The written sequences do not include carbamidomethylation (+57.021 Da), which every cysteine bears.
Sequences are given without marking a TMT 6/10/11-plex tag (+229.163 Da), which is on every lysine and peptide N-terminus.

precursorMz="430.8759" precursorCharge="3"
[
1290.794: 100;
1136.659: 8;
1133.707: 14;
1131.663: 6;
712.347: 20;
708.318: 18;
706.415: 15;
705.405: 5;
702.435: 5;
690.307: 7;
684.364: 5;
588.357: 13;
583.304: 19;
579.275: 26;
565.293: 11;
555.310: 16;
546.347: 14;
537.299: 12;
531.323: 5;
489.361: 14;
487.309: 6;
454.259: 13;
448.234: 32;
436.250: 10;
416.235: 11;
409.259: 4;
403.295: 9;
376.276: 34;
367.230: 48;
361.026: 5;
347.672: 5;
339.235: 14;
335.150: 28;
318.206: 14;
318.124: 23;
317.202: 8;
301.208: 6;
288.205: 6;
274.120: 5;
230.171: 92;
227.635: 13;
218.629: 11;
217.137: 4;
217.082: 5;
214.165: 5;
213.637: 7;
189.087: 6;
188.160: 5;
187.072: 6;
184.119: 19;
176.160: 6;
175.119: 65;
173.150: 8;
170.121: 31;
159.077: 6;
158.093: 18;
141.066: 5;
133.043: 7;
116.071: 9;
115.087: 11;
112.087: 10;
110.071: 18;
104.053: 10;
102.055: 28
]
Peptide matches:
- HSEEMICR (confidence 0.99)
Modifications: only the fixed ones; Source protein: E3 ubiquitin-protein ligase RNF213 (RNF213, Q63HN8); Position in protein: 2530-2537; Taxon: Homo sapiens
Peaks accounted for: {"102.055": "immonium E", "104.053": "immonium M", "110.071": "immonium H", "112.087": "immonium R-NH3", "133.043": "immonium C(cam)", "158.093": "y1-NH3+", "175.119": "y1+", "184.119": "b1++", "189.087": "SE-CO internal", "217.082": "SE internal", "218.629": "b2-H2O++", "227.635": "b2++", "230.171": "intact tag", "318.124": "y2-NH3+", "335.150": "y2+", "339.235": "a1+", "347.672": "b4-H2O++", "367.230": "b1+", "436.250": "b2-H2O+", "448.234": "y3+", "454.259": "b2+", "555.310": "a3+", "565.293": "b3-H2O+", "579.275": "y4+", "583.304": "b3+", "690.307": "y5-H2O+", "708.318": "y5+", "712.347": "b4+"}

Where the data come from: In terms of species, the sample is from Homo sapiens. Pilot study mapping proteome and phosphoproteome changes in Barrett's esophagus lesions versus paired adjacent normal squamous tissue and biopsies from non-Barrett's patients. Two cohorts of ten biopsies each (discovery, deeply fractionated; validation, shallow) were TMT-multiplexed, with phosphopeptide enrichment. Sample conditions: material: esophageal biopsy; multiplexed: Barrett's esophagus, paired adjacent normal and non-Barrett's control biopsies. The protein sample was treated with trypsin for digestion. Acquired on Q Exactive HF-X. Processing: isotope clusters collapsed and converted to charge 1; other peaks left as measured.